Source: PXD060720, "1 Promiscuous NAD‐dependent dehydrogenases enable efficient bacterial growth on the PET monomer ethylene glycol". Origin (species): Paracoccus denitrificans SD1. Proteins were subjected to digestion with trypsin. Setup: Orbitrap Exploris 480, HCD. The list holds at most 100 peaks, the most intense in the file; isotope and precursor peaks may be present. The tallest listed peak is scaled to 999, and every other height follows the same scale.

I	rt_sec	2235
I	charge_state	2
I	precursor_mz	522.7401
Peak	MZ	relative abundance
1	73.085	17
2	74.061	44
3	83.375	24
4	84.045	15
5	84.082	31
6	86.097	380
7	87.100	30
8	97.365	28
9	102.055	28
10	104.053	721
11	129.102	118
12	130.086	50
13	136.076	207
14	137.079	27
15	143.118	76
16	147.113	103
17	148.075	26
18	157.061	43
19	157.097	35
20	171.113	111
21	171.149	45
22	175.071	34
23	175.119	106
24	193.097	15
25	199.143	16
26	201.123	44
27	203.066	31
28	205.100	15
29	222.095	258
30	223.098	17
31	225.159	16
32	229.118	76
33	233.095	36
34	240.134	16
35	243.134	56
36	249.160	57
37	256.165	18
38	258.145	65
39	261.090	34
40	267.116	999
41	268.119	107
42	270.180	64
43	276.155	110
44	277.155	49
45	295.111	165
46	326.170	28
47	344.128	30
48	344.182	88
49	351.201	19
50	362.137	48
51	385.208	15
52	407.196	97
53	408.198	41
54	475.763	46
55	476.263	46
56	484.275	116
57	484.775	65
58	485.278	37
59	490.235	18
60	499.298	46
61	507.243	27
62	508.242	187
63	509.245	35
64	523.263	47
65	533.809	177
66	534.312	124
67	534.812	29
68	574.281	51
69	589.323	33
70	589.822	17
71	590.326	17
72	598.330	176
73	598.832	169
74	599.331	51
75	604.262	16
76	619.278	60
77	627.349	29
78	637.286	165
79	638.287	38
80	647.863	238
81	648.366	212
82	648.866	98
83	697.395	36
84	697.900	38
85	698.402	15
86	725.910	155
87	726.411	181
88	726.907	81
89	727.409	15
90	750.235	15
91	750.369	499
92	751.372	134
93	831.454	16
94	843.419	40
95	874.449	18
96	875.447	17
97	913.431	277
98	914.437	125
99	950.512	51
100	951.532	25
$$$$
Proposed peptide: MYLETMEK (very strong, 99%)
Modified residues: none
Chemical formula: C45H73N9O15S2
Calculated mass: 1043.4668 Da
Error: -1.1 ppm
Share of listed intensity explained: 59%
Protein's organism: Paracoccus denitrificans
Neutral mass: 1043.466 Da
Assignments: 147.113 [y1 +K], 276.155 [y2 +E], 407.196 [y3 +M], 508.242 [y4 +T], 637.286 [y5 +E], 750.369 [y6 +L], 913.431 [y7 +Y], 295.111 [b2 +MY], 129.102 [y1-H2O], 130.086 [y1-NH3], 258.145 [y2-H2O], 490.235 [y4-H2O], 619.278 [y5-H2O], 267.116 [a2], 205.100 [internal-TM-CO], 233.095 [internal-TM], 243.134 [internal-LE], 249.160 [internal-YL-CO], 261.090 [internal-ME], 277.155 [internal-YL], 326.170 [internal-LET-H2O], 344.128 [internal-ETM-H2O], 344.182 [internal-LET], 362.137 [internal-ETM], 507.243 [internal-YLET], 74.061 [imm. T], 84.045 [imm. E-H2O], 84.082 [imm. K-NH3], 86.097 [imm. L/I], 102.055 [imm. E], 104.053 [imm. M], 136.076 [imm. Y], 87.100 [imm. L/I 13C], 137.079 [imm. Y 13C], 268.119 [a2 13C], 408.198 [y3 13C], 509.245 [y4 13C], 638.287 [y5 13C], 751.372 [y6 13C], 914.437 [y7 13C]